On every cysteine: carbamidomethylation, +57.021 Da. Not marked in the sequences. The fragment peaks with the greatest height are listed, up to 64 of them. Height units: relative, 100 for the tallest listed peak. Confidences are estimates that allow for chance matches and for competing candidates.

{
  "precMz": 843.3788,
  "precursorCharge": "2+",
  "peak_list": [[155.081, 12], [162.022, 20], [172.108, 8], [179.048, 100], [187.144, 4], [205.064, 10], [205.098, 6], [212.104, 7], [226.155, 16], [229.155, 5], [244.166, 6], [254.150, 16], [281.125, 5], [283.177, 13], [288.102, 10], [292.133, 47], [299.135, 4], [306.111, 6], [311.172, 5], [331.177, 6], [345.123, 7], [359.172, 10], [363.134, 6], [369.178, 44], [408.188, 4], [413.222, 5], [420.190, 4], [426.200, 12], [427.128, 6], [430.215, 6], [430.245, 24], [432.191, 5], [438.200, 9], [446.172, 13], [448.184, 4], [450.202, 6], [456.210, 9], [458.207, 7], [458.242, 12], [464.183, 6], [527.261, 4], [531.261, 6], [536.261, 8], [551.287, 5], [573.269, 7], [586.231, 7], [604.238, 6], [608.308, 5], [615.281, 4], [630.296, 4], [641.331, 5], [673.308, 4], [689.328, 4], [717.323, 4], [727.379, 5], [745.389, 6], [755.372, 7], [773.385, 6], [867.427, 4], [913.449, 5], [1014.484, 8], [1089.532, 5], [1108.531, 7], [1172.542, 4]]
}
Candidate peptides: {"FGPGVDSISATGM[Oxidation]GTIC": "99%"}
Molecular formula: C70H112N18O26S2
Bond coverage: 9 of 16
Species: Caenorhabditis elegans
Labelled peaks: 179.048 = y1 | 205.098 = b2 | 212.104 = GPG internal | 254.150 = PGV internal | 288.102 = TGM[Oxidation]-H2O internal | 292.133 = y2 | 306.111 = TGM[Oxidation] internal | 311.172 = GPGV internal | 331.177 = a4 | 359.172 = b4 | 363.134 = TGM[Oxidation]G internal | 369.178 = PGVD internal | 430.245 = a5 | 432.191 = y4-H2O | 450.202 = y4 | 456.210 = PGVDS internal | 458.242 = b5 | 573.269 = b6 | 745.389 = a8 | 755.372 = b8-H2O | 773.385 = b8 | 913.449 = b10-H2O | 1014.484 = b11-H2O | 1089.532 = b12

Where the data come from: Sample source (organism): Caenorhabditis elegans. Conditions of this sample: strain: syp-4::ha(ie29); gfp::cosa-1(meIs8); genotype: HA-tagged SYP-4, GFP-tagged COSA-1; material: meiotic nuclei from germline; time: young adult (48 hours after L1); medium: peptone-enriched nematode growth medium with E. coli OP50; treatment: bait: anti-HA antibody (SYP-4::HA); extract: anti-HA immunoprecipitation, in-gel digestion. Digestion protease: chymotrypsin.